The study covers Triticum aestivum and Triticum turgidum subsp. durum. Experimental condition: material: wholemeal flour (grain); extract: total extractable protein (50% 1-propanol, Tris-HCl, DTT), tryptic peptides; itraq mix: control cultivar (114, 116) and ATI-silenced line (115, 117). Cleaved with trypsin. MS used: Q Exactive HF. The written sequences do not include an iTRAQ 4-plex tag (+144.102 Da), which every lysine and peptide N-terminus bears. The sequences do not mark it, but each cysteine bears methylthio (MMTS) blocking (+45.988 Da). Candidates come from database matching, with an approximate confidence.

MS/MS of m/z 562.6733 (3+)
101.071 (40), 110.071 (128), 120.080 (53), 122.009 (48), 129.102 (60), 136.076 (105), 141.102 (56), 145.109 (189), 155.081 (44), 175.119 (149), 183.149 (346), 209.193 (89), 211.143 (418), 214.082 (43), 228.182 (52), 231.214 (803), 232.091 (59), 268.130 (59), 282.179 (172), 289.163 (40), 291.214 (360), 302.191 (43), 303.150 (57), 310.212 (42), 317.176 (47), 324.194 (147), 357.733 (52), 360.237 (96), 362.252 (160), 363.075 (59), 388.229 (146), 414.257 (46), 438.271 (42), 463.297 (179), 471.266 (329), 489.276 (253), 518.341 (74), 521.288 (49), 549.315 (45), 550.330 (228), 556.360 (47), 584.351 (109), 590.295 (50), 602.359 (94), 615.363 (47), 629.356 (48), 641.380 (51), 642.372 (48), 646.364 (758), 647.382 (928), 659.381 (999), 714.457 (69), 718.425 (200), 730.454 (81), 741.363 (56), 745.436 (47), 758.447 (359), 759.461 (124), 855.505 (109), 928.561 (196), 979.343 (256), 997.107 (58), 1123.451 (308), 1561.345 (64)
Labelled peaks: y1 +K 291.214; y2 +A 362.252; y3 +T 463.297; y4 +S 550.330; y5 +P 647.382; y5++ 324.194; y6 +A 718.425; y8 +PL 928.561; b2 +GS 289.163; b3 +V 388.229; b4 +T 489.276; b5 +I 602.359; b6 +G 659.381; b7 +V 758.447; b8 +P 855.505; b4-H2O 471.266; b5-H2O 584.351; a3 360.237; a7 730.454; internal PL-CO 183.149; internal PL 211.143; internal PLA 282.179; internal VPL 310.212; whole tag 145.109
Proposed peptide: GSVTIGVPLAPSTAK
Assignment confidence: 99%
Modifications: only the fixed ones | Elemental formula: C70[13C]6H132N18[15N]2O22 | Calculated mass: 1684.9967 Da | Intensity explained: 59% | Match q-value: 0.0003 | Measured neutral mass: 1684.998 Da